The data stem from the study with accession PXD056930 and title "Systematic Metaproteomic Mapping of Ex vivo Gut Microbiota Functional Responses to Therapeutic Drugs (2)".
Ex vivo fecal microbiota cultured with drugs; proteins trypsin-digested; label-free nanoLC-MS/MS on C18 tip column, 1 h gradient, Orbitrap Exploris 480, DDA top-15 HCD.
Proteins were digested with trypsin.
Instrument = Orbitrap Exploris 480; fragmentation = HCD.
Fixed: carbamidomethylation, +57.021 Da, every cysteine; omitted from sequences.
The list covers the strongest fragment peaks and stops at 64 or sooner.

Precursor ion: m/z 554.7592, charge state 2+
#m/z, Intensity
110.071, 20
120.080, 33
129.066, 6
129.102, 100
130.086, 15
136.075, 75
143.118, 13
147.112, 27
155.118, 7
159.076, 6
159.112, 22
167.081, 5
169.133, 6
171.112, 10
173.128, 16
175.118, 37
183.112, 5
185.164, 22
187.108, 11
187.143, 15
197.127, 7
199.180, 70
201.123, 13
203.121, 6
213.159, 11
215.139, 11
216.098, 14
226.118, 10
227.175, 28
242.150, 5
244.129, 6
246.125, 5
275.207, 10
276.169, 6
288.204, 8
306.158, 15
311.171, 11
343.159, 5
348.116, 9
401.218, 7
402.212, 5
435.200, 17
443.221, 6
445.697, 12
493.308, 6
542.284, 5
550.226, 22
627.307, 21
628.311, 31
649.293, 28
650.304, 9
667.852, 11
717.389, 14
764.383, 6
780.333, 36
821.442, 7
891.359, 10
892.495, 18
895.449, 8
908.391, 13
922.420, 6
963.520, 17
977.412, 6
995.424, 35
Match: ISQMVDEMR
ID confidence: 99%
PTMs: none
Chemical formula: C44H77N13O16S2
Calculated monoisotopic mass: 1107.5053 Da
Mass error: -1.3 ppm
Bonds covered: 8 of 8
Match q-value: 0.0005
Neutral mass: 1107.504 Da
Order not fixed by the main ion series: none
Annotation: 175.118 [y1], 780.333 [y6], 995.424 [y8], 649.293 [y5], 550.226 [y4], 435.200 [y3], 173.128 [a2], 306.158 [y2], 201.123 [b2], 908.391 [y7], 445.697 [y7-H2O^2+], 311.171 [b3-H2O], 891.359 [y7-NH3], 977.412 [y8-H2O], 183.112 [b2-H2O]